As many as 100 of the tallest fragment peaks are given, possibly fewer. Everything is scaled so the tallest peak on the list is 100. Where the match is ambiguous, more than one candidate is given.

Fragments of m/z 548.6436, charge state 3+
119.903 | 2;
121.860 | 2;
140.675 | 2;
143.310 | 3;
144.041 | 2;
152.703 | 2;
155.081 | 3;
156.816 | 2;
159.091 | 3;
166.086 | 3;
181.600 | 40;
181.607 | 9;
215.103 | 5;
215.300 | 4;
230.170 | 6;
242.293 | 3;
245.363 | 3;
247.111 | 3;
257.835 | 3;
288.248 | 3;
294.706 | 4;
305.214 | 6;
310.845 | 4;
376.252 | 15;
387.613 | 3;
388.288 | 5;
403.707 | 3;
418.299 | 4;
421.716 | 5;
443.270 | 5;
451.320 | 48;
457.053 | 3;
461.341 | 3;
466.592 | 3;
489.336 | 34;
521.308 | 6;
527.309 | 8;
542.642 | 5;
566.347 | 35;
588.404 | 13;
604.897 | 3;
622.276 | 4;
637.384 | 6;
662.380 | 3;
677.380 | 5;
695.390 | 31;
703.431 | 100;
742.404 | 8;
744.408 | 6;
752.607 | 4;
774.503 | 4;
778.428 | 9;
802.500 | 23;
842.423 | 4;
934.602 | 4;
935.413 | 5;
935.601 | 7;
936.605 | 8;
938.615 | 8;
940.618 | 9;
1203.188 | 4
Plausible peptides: {"[+304.2071]-ALVDVM[+15.9949]EDK[+304.2071]": "99%"}
Modified residues: a TMTpro tag on the N-terminus, oxidation on M6 and a TMTpro tag on K9
Molecular formula: C59[13C]14H124N12[15N]4O23S
Monoisotopic mass: 1642.9097 Da
Share of listed intensity explained: 62%
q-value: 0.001
Species: Mus musculus
Neutral mass: 1642.909 Da
Peak labels:
703.43  b4
451.32  y1
566.35  y2
489.34  b2
695.39  y3
802.50  b5
376.25  b1
588.40  b3
778.43  y4-CH4SO
527.31  precursor-CH4SO+++
305.21  whole tag
421.72  y4++
677.38  y3-H2O
215.10  int. VD
542.64  precursor-H2O+++
842.42  y4
774.50  a5
461.34  a2
247.11  int. VM[+15.9949]

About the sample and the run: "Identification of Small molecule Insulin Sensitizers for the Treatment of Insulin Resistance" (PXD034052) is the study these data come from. Sample from Mus musculus. Conditions of this sample: multiplex: pooled TMTpro-16plex channels of mixed experimental conditions. Digestion was done with trypsin. Instrument used: Orbitrap Eclipse. Fragmentation used: HCD.